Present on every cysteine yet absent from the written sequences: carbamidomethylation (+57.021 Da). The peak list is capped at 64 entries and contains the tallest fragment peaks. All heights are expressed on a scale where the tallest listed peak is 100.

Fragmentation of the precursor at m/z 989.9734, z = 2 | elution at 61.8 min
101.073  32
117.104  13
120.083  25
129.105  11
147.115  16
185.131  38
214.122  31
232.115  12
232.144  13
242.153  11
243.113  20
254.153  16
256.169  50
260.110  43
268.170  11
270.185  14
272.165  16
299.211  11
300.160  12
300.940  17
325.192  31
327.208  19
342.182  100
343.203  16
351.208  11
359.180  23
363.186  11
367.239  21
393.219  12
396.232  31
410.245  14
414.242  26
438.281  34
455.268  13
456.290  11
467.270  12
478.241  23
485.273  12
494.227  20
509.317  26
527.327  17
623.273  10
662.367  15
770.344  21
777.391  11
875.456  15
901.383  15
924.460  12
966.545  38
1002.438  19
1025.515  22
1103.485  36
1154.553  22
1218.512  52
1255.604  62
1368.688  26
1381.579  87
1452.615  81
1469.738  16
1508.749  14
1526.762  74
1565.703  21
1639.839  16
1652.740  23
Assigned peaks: 120.083 imm. F, 185.131 b2, 214.122 internal AAA, 232.144 y2, 254.153 internal ASL-H2O, 256.169 b3, 272.165 internal ASL, 299.211 a4, 327.208 b4, 343.203 internal AASL, 363.186 y3, 396.232 b5-H2O, 414.242 b5, 494.227 y4, 509.317 b6-H2O, 527.327 b6, 623.273 y5, 770.344 y6, 901.383 y7, 1002.438 y8, 1103.485 y9, 1218.512 y10, 1381.579 y11, 1452.615 y12, 1565.703 y13, 1652.740 y14
Best hit: LAAASLAYDTTMFEMMGR, 99%
Modified residues: none; Calculated mass: 1977.8998 Da; Matched intensity: 46%; Bonds covered: 15 of 17; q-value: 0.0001; Organism: Brochothrix thermosphacta; Neutral mass: 1977.932 Da; Residues whose order the peaks leave open: L1-A2, G17-R18

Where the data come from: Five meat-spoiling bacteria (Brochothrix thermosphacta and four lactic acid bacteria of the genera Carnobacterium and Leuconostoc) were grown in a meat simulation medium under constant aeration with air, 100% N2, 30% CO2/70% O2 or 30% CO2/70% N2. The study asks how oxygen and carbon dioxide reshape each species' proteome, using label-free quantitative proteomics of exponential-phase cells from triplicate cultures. Sample details: material: bacterial cells; medium: meat simulation medium; time: exponential growth phase. Proteins were digested with trypsin. The peptide ions were fragmented by HCD; the mass spectrometer was Q Exactive HF-X.